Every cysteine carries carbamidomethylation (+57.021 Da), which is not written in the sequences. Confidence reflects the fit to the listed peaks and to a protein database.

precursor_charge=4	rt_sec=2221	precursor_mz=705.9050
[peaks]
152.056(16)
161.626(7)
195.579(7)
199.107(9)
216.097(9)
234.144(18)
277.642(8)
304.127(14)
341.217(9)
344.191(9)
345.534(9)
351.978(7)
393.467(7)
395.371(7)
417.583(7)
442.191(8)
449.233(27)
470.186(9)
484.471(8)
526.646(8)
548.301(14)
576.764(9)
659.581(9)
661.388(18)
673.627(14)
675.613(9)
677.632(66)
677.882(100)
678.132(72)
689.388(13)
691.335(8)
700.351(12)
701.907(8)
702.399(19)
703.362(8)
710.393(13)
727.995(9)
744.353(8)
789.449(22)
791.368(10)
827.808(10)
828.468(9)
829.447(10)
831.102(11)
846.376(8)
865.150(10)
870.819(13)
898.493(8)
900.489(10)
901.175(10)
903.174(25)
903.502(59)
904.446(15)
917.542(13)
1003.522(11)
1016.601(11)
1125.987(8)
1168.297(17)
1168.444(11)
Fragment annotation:
y(2)	234.144
y(4)	449.233
y(5)	548.301
y(6)	661.388
y(7)	789.449
y(8)	917.542
y(9)	1016.601
y(22)+++	827.808
y(23)+++	870.819
y(24)+++	903.174
y(24)++++	677.632
b(7)	791.368
b(8)	904.446
y(3)-H2O	344.191
internal QLV	341.217
internal PEDQ	470.186
y(24)++++ 13C	677.882
y(24)++++ 13C2	678.132
y(24)+++ 13C	903.502
ID: IPEDQHALLVKYQGLVVKQLVSQSK
Probability correct: 99%
Theoretical neutral mass: 2819.5909 Da | Precursor mass error: -0.0 ppm | Matched intensity: 57% | Bond coverage: 12 of 24 | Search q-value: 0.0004 | Measured neutral mass: 2819.591 Da

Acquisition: Protease: trypsin. Method used for fragmentation: HCD.